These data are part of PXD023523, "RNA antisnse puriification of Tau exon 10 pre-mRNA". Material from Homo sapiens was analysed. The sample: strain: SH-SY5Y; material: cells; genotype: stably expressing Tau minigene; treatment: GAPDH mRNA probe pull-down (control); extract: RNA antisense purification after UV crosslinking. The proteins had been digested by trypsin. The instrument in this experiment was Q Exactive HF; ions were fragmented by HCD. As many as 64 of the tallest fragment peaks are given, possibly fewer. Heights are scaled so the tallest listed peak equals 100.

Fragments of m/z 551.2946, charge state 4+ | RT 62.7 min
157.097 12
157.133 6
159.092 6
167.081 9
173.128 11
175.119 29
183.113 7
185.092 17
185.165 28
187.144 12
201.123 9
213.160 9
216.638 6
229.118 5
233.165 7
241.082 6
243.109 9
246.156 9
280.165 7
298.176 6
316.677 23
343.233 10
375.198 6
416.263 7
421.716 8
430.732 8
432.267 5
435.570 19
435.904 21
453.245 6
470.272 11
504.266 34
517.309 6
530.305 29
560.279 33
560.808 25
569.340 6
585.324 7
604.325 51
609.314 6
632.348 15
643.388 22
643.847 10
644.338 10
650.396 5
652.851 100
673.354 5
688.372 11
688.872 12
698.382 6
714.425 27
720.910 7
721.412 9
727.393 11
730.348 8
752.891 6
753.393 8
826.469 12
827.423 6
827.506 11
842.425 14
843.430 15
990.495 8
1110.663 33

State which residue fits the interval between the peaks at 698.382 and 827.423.
Subtraction gives 129.041, which matches the residue mass of glutamate (E) (129.043).

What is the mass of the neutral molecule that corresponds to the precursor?
2201.149 Da, the result of (m/z minus 1.00728) times 4.

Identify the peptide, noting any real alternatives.
NQKVVEEAPSIFLDAETRR
Estimated confidence: 99%

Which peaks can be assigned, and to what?
652.85: y11++
604.33: y10++
504.27: y8++
175.12: y1
560.81: y9++
316.68: y5++
435.90: y11+++ isotope
435.57: y11+++
185.09: int(PS)
632.35: y5
843.43: y7-NH3
688.87: y12++ isotope
157.10: int(PS-CO)
173.13: int(SI-CO)
688.37: y12++
470.27: b4
643.85: y11-H2O++
644.34: y11-NH3++
243.11: b2
201.12: int(SI)
167.08: int(PS-H2O)
753.39: y13++ isotope
990.50: y8-NH3
730.35: y6-NH3
430.73: y7++
280.17: int(PSI-H2O)
183.11: int(SI-H2O)
453.25: b4-NH3
569.34: b5
698.38: b6
752.89: y13++
827.42: b7
298.18: int(PSI)
216.64: y3++
229.12: int(VE)
432.27: y3
673.35: int(PSIFLD)

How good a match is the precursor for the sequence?
Theoretical m/z = 551.2933, thus error = +2.4 ppm.

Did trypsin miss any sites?
2 found, after K3 and R18.

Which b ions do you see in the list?
b2, b4, b5, b6 and b7.

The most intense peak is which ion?
The peak at m/z 652.851 belongs to y11++, i.e. the last 11 residues (PSIFLDAETRR), charge 2+.